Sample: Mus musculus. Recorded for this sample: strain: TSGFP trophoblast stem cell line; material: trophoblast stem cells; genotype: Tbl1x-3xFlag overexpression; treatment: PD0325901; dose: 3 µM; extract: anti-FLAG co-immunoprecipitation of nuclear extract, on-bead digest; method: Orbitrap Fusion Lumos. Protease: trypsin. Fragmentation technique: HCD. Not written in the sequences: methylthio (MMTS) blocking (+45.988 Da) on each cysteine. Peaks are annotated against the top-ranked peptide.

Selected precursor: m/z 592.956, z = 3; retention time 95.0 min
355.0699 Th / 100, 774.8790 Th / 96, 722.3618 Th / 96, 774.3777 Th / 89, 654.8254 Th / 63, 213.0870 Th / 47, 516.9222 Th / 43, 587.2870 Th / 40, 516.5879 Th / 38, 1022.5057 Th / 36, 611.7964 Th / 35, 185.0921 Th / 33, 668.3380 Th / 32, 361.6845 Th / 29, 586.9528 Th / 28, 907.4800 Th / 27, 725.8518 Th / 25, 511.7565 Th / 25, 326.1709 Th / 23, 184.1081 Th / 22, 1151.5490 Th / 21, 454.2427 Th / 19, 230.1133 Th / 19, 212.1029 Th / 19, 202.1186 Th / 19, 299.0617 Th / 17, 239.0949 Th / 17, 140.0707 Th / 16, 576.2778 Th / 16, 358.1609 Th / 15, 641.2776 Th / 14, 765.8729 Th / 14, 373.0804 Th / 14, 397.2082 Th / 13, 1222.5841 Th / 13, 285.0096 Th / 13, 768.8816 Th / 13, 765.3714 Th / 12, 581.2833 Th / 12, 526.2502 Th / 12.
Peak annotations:
| m/z | ion |
|---|---|
| 722.3618 | y_5 |
| 361.6845 | y_5^2 |
| 907.4800 | y_7 |
| 454.2427 | y_7^2 |
| 1022.5057 | y_8 |
| 511.7565 | y_8^2 |
| 1151.5490 | y_9 |
| 576.2778 | y_9^2 |
| 1222.5841 | y_10 |
| 611.7964 | y_10^2 |
| 668.3380 | y_11^2 |
| 725.8518 | y_12^2 |
| 774.3777 | y_13^2 |
| 516.5879 | y_13^3 |
| 230.1133 | b_2 |
| 765.3714 | y_13-H2O^2 |
| 212.1029 | b_2-H2O |
| 213.0870 | b_2-NH3 |
| 202.1186 | a_2 |
| 586.9528 | precursor-H2O^3 |
| 587.2870 | precursor-NH3^3 |
| 326.1709 | int. PDL |
| 397.2082 | int. PDLA |
| 526.2502 | int. PDLAE |
| 641.2776 | int. PDLAEN(deam) |
| 516.9222 | y_13^3 M+1 |
| 765.8729 | y_13-H2O^2 M+1 |
| 774.8790 | y_13^2 M+1 |
Match: QTPDLAEN(deam)GKPWTYR
Match probability: 99%
Alternative assignments: -
Modified residues: deamidation on N8 | Chemical formula: C79H117N21O26 | Calculated mass: 1775.8479 Da | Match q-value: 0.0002 | Species: Mus musculus | Measured neutral mass: 1775.846 Da | Residues whose order the peaks leave open: Q1-T2, G9-K10, P11-R15